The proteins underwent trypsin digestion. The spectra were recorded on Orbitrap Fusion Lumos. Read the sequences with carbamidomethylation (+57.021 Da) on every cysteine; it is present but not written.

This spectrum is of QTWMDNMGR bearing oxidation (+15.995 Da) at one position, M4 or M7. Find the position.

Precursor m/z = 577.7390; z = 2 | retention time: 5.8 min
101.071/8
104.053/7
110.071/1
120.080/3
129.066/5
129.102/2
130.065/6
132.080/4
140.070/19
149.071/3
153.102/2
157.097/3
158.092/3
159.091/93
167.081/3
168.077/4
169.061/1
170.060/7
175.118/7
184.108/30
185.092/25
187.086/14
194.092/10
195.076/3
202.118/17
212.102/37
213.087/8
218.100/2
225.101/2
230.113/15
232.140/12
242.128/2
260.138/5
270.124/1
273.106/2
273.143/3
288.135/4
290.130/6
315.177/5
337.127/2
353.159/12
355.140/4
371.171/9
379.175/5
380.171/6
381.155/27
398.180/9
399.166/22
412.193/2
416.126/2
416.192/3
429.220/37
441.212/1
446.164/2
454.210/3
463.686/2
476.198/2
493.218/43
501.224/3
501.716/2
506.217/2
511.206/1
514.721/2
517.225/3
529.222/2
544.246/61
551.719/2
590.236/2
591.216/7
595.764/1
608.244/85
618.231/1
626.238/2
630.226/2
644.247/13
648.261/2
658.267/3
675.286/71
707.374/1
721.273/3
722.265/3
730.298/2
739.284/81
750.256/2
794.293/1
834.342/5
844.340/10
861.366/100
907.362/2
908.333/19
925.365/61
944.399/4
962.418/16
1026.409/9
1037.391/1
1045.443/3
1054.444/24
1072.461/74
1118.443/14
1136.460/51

M7, not M4, is consistent with y3 at 379.175, y4 at 493.218 and y5 at 608.244. M7 bears the modification, and the peptide is QTWMDNM(+15.99)GR.

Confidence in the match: 0.99
Interpreted peaks:
ion	m/z
y1	175.12
y2	232.14
y3	379.18
y4	493.22
y5	608.24
y6	739.28
y7	925.37
y8	1026.41
b2	230.11
b3	416.19
y1-NH3	158.09
y3-CH4SO	315.18
y4-CH4SO	429.22
y5-CH4SO	544.25
y5-H2O	590.24
y5-NH3	591.22
y6-CH4SO	675.29
y6-H2O	721.27
y6-NH3	722.27
y7-CH4SO	861.37
y7-NH3	908.33
y8-CH4SO	962.42
b2-H2O	212.10
b2-NH3	213.09
b3-H2O	398.18
b3-NH3	399.17
b4-H2O	529.22
b5-H2O	644.25
a1	101.07
a2	202.12
internal TW-CO	260.14
internal TW-H2O	270.12
internal TW	288.14
imm. M	104.05
imm. W	159.09